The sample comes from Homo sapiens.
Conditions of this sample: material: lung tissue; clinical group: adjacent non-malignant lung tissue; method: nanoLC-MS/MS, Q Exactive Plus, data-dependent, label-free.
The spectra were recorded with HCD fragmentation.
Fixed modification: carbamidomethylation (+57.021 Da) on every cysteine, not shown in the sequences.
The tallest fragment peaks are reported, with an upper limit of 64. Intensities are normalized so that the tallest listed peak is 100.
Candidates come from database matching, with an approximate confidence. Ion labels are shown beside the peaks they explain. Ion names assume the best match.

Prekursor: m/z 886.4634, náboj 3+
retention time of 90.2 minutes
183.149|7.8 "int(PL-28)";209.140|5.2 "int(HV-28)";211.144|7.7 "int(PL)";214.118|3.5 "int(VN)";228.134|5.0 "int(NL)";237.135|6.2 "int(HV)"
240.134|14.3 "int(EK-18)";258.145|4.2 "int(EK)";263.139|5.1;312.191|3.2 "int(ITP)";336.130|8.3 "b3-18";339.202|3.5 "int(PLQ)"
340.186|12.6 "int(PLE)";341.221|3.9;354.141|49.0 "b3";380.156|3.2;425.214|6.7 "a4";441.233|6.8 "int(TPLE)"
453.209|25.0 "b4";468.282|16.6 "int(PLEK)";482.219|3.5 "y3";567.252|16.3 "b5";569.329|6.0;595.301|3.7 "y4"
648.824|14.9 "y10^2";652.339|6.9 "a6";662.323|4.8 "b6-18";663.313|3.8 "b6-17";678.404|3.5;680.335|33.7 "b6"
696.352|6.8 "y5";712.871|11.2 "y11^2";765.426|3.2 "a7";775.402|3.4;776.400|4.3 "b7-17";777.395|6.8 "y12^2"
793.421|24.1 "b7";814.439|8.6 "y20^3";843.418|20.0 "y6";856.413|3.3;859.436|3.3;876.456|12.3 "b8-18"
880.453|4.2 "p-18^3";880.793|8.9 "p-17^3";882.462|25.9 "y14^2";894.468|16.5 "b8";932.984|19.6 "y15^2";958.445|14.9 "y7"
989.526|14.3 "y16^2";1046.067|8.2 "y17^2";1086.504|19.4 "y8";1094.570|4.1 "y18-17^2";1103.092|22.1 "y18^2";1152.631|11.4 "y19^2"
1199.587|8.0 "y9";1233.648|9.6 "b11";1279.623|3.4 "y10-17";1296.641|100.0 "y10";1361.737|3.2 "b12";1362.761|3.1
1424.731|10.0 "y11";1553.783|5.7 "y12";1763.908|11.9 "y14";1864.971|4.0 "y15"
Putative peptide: TDHVNLITPLEKPLQN[Deamidated]FTLCFR [98%]
Formula: C120H189N31O35S | Calculated monoisotopic mass: 2656.3683 Da | Share of listed intensity explained: 95% | Bond coverage: 17 of 21 | Organism: Homo sapiens | Neutral mass: 2656.368 Da